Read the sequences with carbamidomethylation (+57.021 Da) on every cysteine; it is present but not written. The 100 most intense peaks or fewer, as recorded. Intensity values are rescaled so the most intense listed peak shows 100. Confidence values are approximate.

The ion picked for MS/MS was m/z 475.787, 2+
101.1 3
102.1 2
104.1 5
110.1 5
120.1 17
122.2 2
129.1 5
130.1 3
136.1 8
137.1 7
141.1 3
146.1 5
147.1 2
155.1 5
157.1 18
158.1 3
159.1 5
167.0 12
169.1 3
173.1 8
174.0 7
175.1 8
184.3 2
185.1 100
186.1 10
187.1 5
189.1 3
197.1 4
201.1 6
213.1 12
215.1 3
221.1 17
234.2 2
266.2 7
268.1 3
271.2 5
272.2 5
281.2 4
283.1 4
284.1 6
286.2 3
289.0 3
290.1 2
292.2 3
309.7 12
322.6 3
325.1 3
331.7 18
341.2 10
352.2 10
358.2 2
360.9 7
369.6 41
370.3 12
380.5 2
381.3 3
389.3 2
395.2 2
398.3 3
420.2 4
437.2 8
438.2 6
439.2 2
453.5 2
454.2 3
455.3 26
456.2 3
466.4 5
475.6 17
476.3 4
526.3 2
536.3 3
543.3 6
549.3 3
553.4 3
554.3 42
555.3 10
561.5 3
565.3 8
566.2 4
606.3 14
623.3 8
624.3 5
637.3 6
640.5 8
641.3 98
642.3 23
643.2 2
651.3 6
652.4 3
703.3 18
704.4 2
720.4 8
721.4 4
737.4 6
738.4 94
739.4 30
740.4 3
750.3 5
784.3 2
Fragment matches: 284.1 (y2) | 341.2 (y3) | 455.3 (y4) | 554.3 (y5) | 641.3 (y6) | 738.4 (y7) | 369.6 (y7^2) | 213.1 (b2) | 167.0 (y1-18) | 266.2 (y2-18) | 623.3 (y6-18) | 720.4 (y7-18) | 292.2 (b3-18) | 185.1 (y1 or a2) | 456.2 (y4 13C) | 555.3 (y5 13C) | 642.3 (y6 13C) | 739.4 (y7 13C)
Top hit: LVPSVNGVR(+10)
Reliability: near certain, 99%
Other possibilities: none
PTMs: a heavy SILAC label on R9
Formula: C35[13C]6H73N9[15N]4O12
Explained intensity: 54%
From protein: C-1-tetrahydrofolate synthase, cytoplasmic (MTHFD1, P11586)
Residues: 479-487
Neutral mass: 949.559 Da

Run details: The specimen is from Homo sapiens. Run on Orbitrap Fusion. Low-resolution MS/MS; allow 0.5 m/z on fragment masses.